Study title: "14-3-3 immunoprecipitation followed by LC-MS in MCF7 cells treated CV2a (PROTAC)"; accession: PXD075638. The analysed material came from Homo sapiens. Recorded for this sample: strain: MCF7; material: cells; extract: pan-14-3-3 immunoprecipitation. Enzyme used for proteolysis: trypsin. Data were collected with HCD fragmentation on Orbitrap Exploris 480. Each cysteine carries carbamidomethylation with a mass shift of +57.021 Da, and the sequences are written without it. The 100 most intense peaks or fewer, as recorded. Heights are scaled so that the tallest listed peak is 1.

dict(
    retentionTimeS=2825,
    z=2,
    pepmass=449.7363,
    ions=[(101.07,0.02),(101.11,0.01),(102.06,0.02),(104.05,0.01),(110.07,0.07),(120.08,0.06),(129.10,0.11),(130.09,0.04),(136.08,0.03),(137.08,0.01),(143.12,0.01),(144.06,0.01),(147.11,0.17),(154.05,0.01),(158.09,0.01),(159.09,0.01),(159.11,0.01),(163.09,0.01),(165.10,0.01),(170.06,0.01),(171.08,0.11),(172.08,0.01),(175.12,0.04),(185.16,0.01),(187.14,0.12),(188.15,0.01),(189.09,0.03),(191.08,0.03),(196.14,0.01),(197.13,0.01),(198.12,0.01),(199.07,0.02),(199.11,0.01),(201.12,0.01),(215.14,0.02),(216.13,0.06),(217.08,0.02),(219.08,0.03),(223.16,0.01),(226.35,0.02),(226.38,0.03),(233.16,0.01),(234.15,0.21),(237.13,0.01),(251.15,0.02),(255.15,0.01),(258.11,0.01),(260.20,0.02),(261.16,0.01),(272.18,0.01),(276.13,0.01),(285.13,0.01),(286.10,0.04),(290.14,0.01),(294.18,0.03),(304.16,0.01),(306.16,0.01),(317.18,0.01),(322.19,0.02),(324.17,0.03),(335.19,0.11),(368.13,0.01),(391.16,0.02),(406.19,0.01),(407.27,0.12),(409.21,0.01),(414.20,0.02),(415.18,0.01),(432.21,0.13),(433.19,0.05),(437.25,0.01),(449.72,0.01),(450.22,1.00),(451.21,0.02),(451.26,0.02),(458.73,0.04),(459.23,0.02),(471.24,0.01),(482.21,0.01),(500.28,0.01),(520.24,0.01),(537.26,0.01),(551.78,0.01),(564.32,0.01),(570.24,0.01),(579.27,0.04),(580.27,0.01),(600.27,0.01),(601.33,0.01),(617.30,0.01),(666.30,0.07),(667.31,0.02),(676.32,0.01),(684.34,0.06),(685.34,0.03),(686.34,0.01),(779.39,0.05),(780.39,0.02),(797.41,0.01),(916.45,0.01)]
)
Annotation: 101.07 imm(Q), 101.11 imm(K), 120.08 imm(F), 129.10 y1-H2O+, 130.09 y1-NH3+, 147.11 y1+, 187.14 a2+, 188.15 a2+ 13C, 197.13 b2-H2O+, 215.14 b2+, 294.18 y2+, 391.16 internal FQD, 409.21 y3+, 520.24 y4-NH3+, 537.26 y4+, 684.34 y5+, 685.34 y5+ 13C, 686.34 y5+ 13C2, 797.41 y6+
Assignment: TLFQDFK [99%]
Calculated mass: 897.4596 Da
Backbone bonds with an ion: 6 of 6
Organism: Homo sapiens
Observed mass: 897.458 Da
Order taken from the database: none